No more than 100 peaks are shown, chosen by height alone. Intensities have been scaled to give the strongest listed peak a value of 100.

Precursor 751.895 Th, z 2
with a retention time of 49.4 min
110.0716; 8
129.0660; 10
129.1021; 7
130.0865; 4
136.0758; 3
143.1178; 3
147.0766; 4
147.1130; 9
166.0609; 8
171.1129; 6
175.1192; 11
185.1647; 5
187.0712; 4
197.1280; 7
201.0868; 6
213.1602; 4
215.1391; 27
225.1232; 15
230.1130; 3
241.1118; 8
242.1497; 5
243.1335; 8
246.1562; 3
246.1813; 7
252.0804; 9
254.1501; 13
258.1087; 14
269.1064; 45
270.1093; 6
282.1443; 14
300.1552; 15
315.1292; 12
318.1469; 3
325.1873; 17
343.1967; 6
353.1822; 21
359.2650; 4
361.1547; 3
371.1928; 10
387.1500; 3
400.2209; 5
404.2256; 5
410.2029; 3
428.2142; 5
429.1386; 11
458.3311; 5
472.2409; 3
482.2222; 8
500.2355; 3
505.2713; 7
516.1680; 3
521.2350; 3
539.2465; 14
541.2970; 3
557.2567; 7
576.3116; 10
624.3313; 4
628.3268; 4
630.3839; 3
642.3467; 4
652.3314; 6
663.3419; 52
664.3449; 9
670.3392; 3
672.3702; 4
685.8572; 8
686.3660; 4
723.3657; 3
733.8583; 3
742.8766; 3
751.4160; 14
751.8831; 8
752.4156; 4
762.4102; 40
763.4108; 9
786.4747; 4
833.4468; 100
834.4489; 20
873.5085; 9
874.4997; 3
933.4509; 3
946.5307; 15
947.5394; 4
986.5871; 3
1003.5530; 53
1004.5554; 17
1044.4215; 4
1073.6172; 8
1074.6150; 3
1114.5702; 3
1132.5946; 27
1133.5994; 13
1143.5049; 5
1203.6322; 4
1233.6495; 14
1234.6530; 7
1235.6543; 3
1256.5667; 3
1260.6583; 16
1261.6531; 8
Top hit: ELGAEGIAVSATSAAR (secure, 99%)
Chemical formula: C62H107N19O24; Calculated mass: 1501.7736 Da; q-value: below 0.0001; Source protein: Phosphatase, Ppx/GppA family (MXAN_5759, Q1D0C7); Species: Myxococcus xanthus; Precursor neutral mass: 1501.775 Da; Residues whose order the peaks leave open: E1-L2, S13-A14
Fragment annotation:
175.1192 → y1
246.1562 → y2
404.2256 → y4
505.2713 → y5
576.3116 → y6
663.3419 → y7
762.4102 → y8
833.4468 → y9
946.5307 → y10
1003.5530 → y11
1132.5946 → y12
1203.6322 → y13
1260.6583 → y14
243.1335 → b2
300.1552 → b3
371.1928 → b4
500.2355 → b5
557.2567 → b6
670.3392 → b7
225.1232 → b2-H2O
282.1443 → b3-H2O
353.1822 → b4-H2O
482.2222 → b5-H2O
539.2465 → b6-H2O
652.3314 → b7-H2O
723.3657 → b8-H2O
215.1391 → a2
343.1967 → a4
472.2409 → a5
642.3467 → a7
129.0660 → int. GA
143.1178 → int. LG-CO
171.1129 → int. LG
187.0712 → int. EG
201.0868 → int. AE
230.1130 → int. SAA
242.1497 → int. LGA
258.1087 → int. GAE
315.1292 → int. GAEG
664.3449 → y7 M+1
763.4108 → y8 M+1
834.4489 → y9 M+1
947.5394 → y10 M+1
1004.5554 → y11 M+1
1133.5994 → y12 M+1
1261.6531 → y14 M+1

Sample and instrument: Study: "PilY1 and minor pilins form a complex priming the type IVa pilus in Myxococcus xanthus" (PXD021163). Origin (species): Myxococcus xanthus DK 1622. Sample details: strain: DK1622 derivative. Proteins were cut into peptides with trypsin. Measurements were performed with Q Exactive as the instrument.